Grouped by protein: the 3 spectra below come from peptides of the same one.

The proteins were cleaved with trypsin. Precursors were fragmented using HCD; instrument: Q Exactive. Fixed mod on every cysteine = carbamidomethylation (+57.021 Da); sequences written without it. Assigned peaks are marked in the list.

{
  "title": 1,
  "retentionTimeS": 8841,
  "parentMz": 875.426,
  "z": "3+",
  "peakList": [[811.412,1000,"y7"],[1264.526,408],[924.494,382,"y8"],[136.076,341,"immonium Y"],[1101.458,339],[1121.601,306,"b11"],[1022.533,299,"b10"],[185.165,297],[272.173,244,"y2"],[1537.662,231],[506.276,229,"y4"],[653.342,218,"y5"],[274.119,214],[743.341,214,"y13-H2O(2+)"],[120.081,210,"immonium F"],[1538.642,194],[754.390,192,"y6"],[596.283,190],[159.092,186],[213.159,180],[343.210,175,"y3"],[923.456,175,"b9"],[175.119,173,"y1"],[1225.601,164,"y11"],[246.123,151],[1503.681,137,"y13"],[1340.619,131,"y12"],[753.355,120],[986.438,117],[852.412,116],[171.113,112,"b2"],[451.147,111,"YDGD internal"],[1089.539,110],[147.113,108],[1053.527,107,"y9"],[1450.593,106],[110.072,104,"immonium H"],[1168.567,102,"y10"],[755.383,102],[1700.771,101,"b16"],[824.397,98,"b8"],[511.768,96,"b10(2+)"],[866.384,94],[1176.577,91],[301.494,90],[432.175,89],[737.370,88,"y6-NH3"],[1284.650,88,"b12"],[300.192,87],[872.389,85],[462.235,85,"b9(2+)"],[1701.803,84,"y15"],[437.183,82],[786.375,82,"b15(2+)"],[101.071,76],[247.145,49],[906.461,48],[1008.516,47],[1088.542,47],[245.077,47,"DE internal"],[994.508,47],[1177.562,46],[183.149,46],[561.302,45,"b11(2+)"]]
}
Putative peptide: LGVSNDTHVVVYDGDELGTFYAPR, 0.99
Likely co-fragmented peptide: LVSWYDNEFGYSNR/2 at m/z 875.40, with b2 213.159, b3 300.192, y5 596.283, y7 872.389, y8 986.438, y9 1101.458, y10 1264.526

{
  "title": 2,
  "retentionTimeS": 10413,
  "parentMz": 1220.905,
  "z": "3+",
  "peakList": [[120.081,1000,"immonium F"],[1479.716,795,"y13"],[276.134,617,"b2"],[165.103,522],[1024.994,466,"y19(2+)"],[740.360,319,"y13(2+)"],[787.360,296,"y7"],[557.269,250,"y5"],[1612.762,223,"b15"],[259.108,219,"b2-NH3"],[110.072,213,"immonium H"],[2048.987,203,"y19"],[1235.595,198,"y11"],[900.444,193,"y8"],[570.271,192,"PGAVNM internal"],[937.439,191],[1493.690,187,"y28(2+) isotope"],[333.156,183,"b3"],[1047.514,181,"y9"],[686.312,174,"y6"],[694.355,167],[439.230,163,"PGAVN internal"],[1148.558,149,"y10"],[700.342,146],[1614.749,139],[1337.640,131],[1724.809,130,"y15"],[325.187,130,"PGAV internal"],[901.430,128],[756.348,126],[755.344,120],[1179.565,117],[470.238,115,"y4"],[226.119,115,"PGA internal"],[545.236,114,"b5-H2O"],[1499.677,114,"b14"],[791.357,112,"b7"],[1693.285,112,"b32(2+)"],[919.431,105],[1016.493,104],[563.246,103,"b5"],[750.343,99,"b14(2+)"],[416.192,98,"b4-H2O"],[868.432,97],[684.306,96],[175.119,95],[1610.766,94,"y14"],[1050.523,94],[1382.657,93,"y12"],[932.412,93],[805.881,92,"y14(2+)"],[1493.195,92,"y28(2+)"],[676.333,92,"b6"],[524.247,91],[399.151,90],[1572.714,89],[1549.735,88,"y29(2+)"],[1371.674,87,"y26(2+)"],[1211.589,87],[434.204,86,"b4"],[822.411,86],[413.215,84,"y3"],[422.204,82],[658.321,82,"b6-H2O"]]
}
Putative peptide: FQGTELDQGLESGHIPGAVNMPFSTFLTESGHEK, 0.90

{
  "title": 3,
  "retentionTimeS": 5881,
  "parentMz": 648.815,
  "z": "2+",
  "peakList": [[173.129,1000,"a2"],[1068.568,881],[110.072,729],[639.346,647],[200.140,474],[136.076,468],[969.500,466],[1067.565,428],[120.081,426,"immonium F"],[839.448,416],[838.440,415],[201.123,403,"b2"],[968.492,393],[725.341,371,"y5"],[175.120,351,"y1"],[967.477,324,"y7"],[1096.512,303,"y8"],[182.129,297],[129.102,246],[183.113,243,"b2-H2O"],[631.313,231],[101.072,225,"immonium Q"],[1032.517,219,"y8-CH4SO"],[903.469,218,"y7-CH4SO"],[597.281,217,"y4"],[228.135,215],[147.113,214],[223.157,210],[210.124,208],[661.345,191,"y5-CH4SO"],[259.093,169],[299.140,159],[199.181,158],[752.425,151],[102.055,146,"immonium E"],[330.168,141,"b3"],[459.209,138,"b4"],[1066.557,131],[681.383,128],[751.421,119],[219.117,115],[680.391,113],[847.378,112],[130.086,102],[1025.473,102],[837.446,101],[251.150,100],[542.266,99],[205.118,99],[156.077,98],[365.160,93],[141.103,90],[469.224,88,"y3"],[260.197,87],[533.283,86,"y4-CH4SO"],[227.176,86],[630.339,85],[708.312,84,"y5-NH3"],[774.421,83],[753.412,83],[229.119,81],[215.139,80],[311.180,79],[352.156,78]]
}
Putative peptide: SIEEIQQM[+15.9949]FR, 0.99

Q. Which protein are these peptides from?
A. Thiosulfate sulfurtransferase (TST, P25324, Gallus gallus).

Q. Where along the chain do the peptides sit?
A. LGVSNDTHVVVYDGDELGTFYAPR (87-110), FQGTELDQGLESGHIPGAVNMPFSTFLTESGHEK (187-220), SIEEIQQMFR (221-230).

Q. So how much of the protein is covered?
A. 68/289 residues (24%).